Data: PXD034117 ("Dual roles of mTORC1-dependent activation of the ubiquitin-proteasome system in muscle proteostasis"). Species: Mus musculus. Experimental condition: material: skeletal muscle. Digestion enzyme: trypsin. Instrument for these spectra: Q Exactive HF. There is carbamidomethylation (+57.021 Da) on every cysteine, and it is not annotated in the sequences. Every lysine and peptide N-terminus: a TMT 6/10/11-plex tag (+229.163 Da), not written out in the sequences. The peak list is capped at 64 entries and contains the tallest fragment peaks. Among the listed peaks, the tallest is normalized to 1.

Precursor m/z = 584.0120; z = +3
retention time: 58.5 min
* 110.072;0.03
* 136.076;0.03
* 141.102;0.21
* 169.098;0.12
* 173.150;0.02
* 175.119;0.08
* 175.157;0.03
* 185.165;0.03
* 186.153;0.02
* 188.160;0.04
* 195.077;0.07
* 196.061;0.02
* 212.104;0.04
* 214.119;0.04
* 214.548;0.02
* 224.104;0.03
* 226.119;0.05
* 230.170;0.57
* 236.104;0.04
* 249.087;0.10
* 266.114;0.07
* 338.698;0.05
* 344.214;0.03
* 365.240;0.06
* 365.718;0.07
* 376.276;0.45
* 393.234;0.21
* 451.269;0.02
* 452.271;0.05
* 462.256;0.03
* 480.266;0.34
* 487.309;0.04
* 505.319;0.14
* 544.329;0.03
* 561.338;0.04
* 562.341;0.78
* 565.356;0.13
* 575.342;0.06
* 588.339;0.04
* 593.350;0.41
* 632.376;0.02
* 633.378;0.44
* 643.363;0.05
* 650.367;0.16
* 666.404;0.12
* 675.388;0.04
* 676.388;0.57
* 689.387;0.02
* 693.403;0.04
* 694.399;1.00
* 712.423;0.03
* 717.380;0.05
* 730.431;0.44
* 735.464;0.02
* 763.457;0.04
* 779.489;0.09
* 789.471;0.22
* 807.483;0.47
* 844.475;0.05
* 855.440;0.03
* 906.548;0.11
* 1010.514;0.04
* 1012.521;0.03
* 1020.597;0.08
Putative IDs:
1. YSLTLVNPAGEK (confidence 99%)
Matched intensity: 85%
Bond coverage: 11 of 11
Protein match: Titin (Ttn, A2ASS6)
Protein positions: 20465-20476
Protein's organism: Mus musculus
Order taken from the database: none
Fragment assignments:
- y1, 376.28
- y2, 505.32
- y3, 562.34
- y4, 633.38
- y5, 730.43
- y5^2+, 365.72
- y6, 844.48
- b1, 393.23
- b2, 480.27
- b3, 593.35
- b4, 694.40
- b5, 807.48
- b6, 906.55
- b7, 1020.60
- y2-H2O, 487.31
- y3-H2O, 544.33
- y5-H2O, 712.42
- b2-H2O, 462.26
- b3-H2O, 575.34
- b4-H2O, 676.39
- b5-H2O, 789.47
- a1, 365.24
- a2, 452.27
- a3, 565.36
- a4, 666.40
- a5, 779.49
- internal PA-CO, 141.10
- internal PA, 169.10
- internal NP, 212.10
- internal VN, 214.12
- internal PAG, 226.12
- imm(Y), 136.08
- intact tag, 230.17